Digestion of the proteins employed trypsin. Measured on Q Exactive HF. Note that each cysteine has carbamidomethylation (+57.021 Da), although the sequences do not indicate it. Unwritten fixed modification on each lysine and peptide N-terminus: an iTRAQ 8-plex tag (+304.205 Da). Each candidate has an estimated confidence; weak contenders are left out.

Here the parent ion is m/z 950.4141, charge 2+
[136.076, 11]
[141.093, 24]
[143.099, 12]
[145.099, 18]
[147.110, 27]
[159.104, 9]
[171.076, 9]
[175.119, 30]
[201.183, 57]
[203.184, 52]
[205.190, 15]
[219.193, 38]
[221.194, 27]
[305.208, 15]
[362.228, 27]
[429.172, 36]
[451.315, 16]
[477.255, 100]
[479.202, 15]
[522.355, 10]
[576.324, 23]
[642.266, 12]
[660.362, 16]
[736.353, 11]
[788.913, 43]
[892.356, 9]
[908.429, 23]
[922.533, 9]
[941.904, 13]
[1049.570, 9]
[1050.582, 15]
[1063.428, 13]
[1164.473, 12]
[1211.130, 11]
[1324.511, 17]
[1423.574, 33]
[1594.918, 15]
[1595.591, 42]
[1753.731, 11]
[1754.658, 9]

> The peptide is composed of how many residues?
Residues: 14.

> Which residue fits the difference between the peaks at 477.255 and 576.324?
A difference of 99.069 is observed; it matches valine (V), residue mass 99.068.

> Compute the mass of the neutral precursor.
(m/z − 1.00728) × 2 = 1898.814 Da.

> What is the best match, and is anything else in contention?
1) GDVCTGNSYYGCSR 99%

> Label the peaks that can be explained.
- immonium Y, 136.076
- y1, 175.119
- b1, 362.228
- b2, 477.255
- y4, 479.202
- b3, 576.324
- y5, 642.266
- b4, 736.353
- y7, 892.356
- parent-17^2, 941.904
- y9, 1063.428
- y10, 1164.473
- y11, 1324.511
- y12, 1423.574

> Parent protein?
Beta-1,3-glucan binding protein (C7M84_006199, A0A423TFV7), residues 136 to 149 (other genes whose proteins hold it: 2).

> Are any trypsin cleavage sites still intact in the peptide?
The peptide contains none.

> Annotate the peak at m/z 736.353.
m/z: 736.353 | Ion: b4 | Description: the first 4 residues (GDVC), charge 1+